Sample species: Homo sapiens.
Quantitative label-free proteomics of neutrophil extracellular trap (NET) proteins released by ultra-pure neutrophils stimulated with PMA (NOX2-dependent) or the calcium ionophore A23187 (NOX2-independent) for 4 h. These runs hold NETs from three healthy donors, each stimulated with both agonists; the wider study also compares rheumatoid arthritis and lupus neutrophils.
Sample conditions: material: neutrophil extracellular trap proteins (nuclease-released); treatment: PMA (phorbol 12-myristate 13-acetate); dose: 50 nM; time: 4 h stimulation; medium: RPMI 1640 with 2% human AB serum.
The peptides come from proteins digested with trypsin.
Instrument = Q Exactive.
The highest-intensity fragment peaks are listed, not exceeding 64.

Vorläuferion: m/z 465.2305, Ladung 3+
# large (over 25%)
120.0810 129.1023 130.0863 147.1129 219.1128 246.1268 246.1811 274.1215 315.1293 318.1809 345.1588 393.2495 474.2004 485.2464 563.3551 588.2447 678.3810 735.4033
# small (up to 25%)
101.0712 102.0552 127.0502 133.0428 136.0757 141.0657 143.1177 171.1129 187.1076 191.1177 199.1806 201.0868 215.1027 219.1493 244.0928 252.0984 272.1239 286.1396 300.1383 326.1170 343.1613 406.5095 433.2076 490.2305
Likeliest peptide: C[Carbamidomethyl]LAENAGDVAFVK (99%)
Matched intensity: 87%
Bonds covered: 10 of 12
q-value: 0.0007
Protein match: Lactotransferrin (LTF, P02788)
Protein positions: 553-565
Observed mass: 1392.670 Da
Order not fixed by the main ion series: C1-L2, V9-A10
Matched peaks: 147.1129 is y1, 246.1811 is y2, 393.2495 is y3, 563.3551 is y5, 678.3810 is y6, 735.4033 is y7, 274.1215 is b2, 345.1588 is b3, 474.2004 is b4, 588.2447 is b5, 129.1023 is y1-H2O, 130.0863 is y1-NH3, 133.0428 is a1, 246.1268 is a2, 143.1177 is int(VA-CO), 171.1129 is int(VA), 187.1076 is int(DV-CO), 191.1177 is int(AF-CO), 201.0868 is int(AE), 215.1027 is int(DV), 219.1128 is int(AF), 244.0928 is int(EN), 272.1239 is int(GDV), 286.1396 is int(DVA), 315.1293 is int(AEN), 318.1809 is int(VAF), 343.1613 is int(AGDV), 433.2076 is int(DVAF), 102.0552 is imm. E, 120.0810 is imm. F